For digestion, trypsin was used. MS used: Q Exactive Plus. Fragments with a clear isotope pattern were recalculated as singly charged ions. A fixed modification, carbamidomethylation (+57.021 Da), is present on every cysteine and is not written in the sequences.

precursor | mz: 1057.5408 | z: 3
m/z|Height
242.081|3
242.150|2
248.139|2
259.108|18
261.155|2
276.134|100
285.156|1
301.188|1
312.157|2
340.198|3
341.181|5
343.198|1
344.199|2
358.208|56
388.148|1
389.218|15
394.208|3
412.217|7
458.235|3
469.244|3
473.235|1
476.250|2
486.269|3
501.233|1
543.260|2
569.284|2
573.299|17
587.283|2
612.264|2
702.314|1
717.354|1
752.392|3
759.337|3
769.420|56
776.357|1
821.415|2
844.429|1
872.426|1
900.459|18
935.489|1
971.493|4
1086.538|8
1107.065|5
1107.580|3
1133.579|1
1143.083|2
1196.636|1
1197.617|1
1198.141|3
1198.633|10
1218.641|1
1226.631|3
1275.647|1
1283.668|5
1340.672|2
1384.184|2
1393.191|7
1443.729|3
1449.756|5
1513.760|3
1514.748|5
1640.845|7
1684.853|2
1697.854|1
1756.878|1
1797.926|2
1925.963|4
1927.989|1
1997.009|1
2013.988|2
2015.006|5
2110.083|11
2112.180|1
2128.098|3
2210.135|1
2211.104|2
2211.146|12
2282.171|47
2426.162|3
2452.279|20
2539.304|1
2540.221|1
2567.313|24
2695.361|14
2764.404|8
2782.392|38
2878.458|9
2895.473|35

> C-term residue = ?
K, lysine.

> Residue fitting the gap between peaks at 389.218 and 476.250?
Gap of 87.032 observed, consistent with residue mass 87.032 for serine (S).

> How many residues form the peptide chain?
Length: 29 residues.

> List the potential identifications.
FQLSENGIATGLAIDRNGNLWMPVSQPNK
Chance of being right: 0.99

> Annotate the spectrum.
261.16 y2; 358.21 y3; 486.27 y4; 573.30 y5; 769.42 y7; 900.46 y8; 1086.54 y9; 1640.85 y14; 2110.08 y19; 2211.15 y20; 2282.17 y21; 1198.14 y22++; 2452.28 y23; 1226.63 y23++; 1283.67 y24++; 2695.36 y25; 2782.39 y26; 2895.47 y27; 276.13 b2; 389.22 b3; 476.25 b4; 776.36 b7; 340.20 y3-H2O; 341.18 y3-NH3; 469.24 y4-NH3; 752.39 y7-NH3; 2764.40 y26-H2O; 2878.46 y27-NH3; 259.11 b2-NH3; 458.24 b4-H2O; 587.28 b5-H2O; 702.31 b6-NH3; 759.34 b7-NH3; 1513.76 b15-NH3; 248.14 a2; 242.15 QL internal; 285.16 NGI internal; 343.20 GIAT internal; 388.15 SENG internal; 412.22 PVSQ internal

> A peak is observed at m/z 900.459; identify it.
m/z 900.459 is y8: the last 8 residues (MPVSQPNK), charge 1+.